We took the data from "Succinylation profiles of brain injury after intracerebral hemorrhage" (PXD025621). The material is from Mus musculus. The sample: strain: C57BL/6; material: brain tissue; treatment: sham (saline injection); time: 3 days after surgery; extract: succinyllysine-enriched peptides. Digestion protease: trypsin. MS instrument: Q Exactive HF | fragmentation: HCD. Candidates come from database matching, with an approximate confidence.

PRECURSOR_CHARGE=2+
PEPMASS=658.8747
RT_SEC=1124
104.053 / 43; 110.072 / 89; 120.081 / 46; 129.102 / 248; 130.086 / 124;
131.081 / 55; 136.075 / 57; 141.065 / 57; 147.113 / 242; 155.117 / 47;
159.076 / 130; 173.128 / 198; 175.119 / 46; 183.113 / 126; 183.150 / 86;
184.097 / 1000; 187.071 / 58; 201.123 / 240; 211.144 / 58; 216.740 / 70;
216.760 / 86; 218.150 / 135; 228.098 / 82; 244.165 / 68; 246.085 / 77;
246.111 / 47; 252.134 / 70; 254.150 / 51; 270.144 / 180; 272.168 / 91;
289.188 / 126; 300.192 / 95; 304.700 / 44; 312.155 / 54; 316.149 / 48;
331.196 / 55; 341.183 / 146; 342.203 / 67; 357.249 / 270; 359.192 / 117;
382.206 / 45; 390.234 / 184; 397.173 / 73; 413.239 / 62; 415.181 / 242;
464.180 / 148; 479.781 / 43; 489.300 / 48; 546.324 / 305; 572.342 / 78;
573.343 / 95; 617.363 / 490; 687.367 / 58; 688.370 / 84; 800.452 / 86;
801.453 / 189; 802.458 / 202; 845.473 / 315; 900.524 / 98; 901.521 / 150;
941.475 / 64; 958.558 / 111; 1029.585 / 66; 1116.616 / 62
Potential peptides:
- LSSALK[Succinyl]AGVTAAK [99%]
Elemental formula: C57H101N15O20
Bonds covered: 11 of 12
Species: Mus musculus
Precursor neutral mass: 1315.735 Da
Order not shown by the fragments: L1-S2
Fragment assignments:
- y7, 617.363
- y8, 845.473
- y6, 546.324
- y1-H2O, 129.102
- y1, 147.113
- b2, 201.123
- a2, 173.128
- y4, 390.234
- b3-H2O, 270.144
- b4-H2O, 341.183
- y2, 218.150
- b2-H2O, 183.113
- y3, 289.188
- y1-NH3, 130.086
- b4, 359.192
- y9, 958.558
- y10, 1029.585
- int(ALK[Succinyl]), 413.239
- y11, 1116.616
- a4, 331.196
- y5, 489.300
- y9++, 479.781